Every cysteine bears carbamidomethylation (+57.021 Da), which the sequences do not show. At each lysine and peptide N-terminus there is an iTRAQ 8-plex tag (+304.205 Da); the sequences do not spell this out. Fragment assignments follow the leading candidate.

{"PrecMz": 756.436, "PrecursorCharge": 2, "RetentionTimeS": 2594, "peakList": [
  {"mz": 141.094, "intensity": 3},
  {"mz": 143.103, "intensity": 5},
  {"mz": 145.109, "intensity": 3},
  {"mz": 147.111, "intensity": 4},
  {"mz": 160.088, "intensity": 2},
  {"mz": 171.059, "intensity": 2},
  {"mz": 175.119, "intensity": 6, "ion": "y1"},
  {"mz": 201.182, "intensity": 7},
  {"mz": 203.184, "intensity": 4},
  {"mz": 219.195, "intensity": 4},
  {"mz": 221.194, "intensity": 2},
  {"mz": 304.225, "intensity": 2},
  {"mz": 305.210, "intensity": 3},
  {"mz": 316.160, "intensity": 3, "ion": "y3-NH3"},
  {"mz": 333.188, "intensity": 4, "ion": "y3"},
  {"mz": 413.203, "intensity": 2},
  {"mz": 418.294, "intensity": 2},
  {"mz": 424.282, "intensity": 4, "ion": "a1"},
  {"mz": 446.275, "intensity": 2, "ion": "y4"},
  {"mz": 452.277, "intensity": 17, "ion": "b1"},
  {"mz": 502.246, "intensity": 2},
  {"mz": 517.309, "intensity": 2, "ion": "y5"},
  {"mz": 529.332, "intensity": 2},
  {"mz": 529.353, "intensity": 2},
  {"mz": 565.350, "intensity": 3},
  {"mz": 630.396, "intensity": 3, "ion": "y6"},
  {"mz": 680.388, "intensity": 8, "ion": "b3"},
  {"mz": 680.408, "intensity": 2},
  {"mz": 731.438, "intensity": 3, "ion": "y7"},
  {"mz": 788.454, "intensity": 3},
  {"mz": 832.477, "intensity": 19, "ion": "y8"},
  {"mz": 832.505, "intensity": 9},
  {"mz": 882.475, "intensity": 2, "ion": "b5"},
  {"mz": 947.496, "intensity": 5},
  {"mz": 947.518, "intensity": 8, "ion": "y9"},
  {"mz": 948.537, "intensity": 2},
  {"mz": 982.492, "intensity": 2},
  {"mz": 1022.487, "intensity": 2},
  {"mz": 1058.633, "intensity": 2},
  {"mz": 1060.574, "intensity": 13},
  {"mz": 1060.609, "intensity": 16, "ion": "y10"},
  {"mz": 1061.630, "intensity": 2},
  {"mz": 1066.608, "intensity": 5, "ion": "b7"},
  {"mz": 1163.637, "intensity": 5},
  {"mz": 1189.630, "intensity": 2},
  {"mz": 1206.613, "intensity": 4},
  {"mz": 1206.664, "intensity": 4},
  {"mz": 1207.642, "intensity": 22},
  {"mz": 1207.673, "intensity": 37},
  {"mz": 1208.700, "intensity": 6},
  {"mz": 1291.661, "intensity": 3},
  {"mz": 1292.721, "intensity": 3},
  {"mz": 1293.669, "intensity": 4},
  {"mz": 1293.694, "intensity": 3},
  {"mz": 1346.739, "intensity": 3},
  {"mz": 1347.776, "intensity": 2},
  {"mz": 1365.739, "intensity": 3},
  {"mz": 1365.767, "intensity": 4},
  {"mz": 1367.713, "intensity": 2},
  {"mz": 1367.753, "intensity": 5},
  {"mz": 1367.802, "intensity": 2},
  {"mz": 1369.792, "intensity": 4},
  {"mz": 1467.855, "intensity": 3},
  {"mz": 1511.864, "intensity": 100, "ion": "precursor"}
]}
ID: FIDTTLAITGR - secure
Modifications: only the fixed ones | Chemical formula: C61[13C]7H114N17[15N]O20 | Intensity explained: 48% | Bond coverage: 9 of 10 | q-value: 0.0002 | Source protein: Mitochondrial import inner membrane translocase subunit Tim8 B (Timm8b, P62077) | Location: 63-73 | Taxon: Mus musculus | Observed mass: 1510.857 Da

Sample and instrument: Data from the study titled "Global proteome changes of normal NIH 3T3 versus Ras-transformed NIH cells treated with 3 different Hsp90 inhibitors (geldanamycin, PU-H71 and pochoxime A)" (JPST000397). The sample was sourced from Mus musculus. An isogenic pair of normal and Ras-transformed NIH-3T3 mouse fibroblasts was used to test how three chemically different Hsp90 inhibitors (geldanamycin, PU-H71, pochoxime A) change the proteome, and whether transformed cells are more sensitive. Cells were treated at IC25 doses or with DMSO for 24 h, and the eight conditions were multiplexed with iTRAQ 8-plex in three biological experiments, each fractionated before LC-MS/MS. Conditions of this sample: material: cultured fibroblast cells; time: 24 h treatment; medium: DMEM with 10% fetal bovine serum; mixed in run: normal NIH-3T3 and Ras-transformed NIH-3T3 cells treated with vehicle (DMSO), geldanamycin, PU-H71 or pochoxime A. Proteolysis was carried out with trypsin. What were the spectra measured on? TripleTOF 5600.